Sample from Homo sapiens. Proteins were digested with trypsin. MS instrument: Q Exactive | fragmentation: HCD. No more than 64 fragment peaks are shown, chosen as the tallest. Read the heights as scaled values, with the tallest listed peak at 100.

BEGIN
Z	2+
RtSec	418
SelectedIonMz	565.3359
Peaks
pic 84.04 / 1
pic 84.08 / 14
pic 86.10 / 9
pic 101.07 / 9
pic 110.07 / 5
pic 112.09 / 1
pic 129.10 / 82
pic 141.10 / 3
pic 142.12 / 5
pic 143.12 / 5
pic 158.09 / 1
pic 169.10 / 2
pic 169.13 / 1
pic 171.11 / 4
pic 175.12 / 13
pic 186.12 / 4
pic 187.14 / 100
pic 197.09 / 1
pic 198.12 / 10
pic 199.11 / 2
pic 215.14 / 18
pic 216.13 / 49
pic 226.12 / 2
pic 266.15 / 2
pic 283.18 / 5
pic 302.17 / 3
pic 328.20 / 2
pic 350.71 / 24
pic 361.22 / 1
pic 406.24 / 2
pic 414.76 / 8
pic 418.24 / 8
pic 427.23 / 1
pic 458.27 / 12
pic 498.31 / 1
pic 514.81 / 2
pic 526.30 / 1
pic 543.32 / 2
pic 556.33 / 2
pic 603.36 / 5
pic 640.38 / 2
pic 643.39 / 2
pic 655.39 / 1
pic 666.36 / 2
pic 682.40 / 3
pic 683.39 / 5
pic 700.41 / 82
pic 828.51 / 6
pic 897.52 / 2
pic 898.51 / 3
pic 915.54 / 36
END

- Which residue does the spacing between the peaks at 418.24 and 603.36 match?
  They sit 185.12 apart, and that matches lysine (K) with carbamidomethylation (residue mass 185.12).

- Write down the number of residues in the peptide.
  10 residues long.

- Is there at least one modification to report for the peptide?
  Yes. The peptide carries the following: carbamidomethylation on K6.

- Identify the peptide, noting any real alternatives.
  TISKPK[+57.0215]GSVR
Reliability: probable

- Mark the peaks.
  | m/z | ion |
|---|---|
| 187.14 | a2 |
| 700.41 | y6 |
| 216.13 | int SK |
| 915.54 | y8 |
| 350.71 | y6++ |
| 215.14 | b2 |
| 84.08 | immonium K-NH3 |
| 175.12 | y1 |
| 458.27 | y8++ |
| 198.12 | int SK-H2O |
| 86.10 | immonium L/I |
| 414.76 | y7++ |
| 418.24 | y4 |
| 828.51 | y7 |
| 603.36 | y5 |
| 683.39 | y6-NH3 |
| 283.18 | int PK[+57.0215] |
| 302.17 | b3 |
| 898.51 | y8-NH3 |
| 682.40 | y6-H2O |
| 897.52 | y8-H2O |
| 406.24 | y7-NH3++ |
| 514.81 | y9++ |
| 556.33 | precursor-H2O++ |
| 158.09 | y1-NH3 |
| 427.23 | int PK[+57.0215]GS |
| 526.30 | int PK[+57.0215]GSV |
| 112.09 | immonium R-NH3 |
| 361.22 | y3 |
| 498.31 | int SKPK[+57.0215] |

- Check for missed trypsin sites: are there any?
  Missed cleavages: none.